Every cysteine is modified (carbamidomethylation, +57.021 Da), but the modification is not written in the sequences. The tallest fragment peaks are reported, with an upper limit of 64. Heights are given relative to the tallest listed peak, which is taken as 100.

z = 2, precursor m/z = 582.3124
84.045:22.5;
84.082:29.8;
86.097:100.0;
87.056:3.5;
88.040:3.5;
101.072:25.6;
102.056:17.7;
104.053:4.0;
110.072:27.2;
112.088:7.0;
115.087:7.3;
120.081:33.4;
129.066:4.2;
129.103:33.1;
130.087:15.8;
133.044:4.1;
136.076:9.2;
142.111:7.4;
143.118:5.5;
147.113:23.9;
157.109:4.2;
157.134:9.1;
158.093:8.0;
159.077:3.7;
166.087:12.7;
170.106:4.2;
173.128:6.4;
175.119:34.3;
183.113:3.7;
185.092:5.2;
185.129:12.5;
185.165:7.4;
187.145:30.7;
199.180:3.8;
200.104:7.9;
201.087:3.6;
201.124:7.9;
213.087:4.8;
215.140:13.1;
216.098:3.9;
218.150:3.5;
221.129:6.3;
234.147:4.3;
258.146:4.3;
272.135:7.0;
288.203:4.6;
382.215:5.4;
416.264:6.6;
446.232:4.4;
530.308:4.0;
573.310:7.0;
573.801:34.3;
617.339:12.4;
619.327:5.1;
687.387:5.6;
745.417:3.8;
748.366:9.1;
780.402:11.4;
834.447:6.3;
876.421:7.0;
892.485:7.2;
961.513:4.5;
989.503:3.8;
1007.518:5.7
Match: RDFSLEQLR
Certainty: confident
Modified residues: none; Molecular formula: C50H82N16O16; Monoisotopic mass: 1162.6095 Da; Precursor mass error: +0.7 ppm; Bond coverage: 7 of 8; Stretches of unproven order: S4-L5
What each peak is:
m/z 84.045: Imm-E-H2O
m/z 86.097: Imm-L/I
m/z 88.040: Imm-D
m/z 101.072: Imm-Q
m/z 102.056: Imm-E
m/z 112.088: Imm-R-NH3
m/z 120.081: Imm-F
m/z 157.109: y1-H2O
m/z 158.093: y1-NH3
m/z 175.119: y1
m/z 272.135: b2
m/z 288.203: y2
m/z 416.264: y3
m/z 573.310: precursor-H2O++
m/z 573.801: precursor-NH3++
m/z 619.327: b5
m/z 745.417: y6
m/z 748.366: b6
m/z 876.421: b7
m/z 892.485: y7
m/z 961.513: a8
m/z 989.503: b8
m/z 1007.518: y8

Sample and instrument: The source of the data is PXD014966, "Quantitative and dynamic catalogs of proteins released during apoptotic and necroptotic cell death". The material is from Homo sapiens. Sample conditions: treatment: vehicle (DMSO); time: 7 h; method: label-free. Proteolysis was carried out with trypsin. Fragmentation was carried out by HCD.